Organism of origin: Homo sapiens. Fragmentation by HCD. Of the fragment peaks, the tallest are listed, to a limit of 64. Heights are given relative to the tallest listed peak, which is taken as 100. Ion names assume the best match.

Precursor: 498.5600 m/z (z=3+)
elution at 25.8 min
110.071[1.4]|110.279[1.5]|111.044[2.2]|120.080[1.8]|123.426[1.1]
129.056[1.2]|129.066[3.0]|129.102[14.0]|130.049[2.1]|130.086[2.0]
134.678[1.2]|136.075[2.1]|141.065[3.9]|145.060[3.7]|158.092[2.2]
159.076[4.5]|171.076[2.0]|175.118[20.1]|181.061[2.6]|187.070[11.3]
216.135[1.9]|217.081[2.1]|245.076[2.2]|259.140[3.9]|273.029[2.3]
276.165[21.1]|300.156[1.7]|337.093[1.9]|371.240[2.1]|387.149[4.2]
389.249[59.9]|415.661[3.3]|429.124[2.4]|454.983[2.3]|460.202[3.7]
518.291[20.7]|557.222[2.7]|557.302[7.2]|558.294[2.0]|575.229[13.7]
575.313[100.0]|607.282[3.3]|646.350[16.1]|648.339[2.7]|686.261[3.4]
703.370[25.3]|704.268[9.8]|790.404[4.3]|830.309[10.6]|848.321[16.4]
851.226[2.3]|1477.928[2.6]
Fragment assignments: y1 175.118, y2 276.165, y3 389.249, y4 518.291, y5 575.313, y6 646.350, y7 703.370, y8 790.404, b2 216.135, b4 460.202, b5 575.229, b6 704.268, b8 848.321, y1-NH3 158.092, y2-NH3 259.140, y3-H2O 371.240, y5-H2O 557.302, b5-H2O 557.222, b6-H2O 686.261, b7-H2O++ 387.149, b8-H2O 830.309, b8-H2O++ 415.661, internal GA 129.066, internal SG 145.060, internal GE-CO 159.076, internal GE 187.070, internal SE 217.081, internal ED 245.076, internal GEL 300.156
Candidates:
1. KSEDDESGAGELTR: 99%
Formula: C58H96N18O28
Backbone bonds with an ion: 11 of 13
Organism: Homo sapiens
Neutral mass: 1492.658 Da
Stretches of unproven order: K1-S2, E3-D4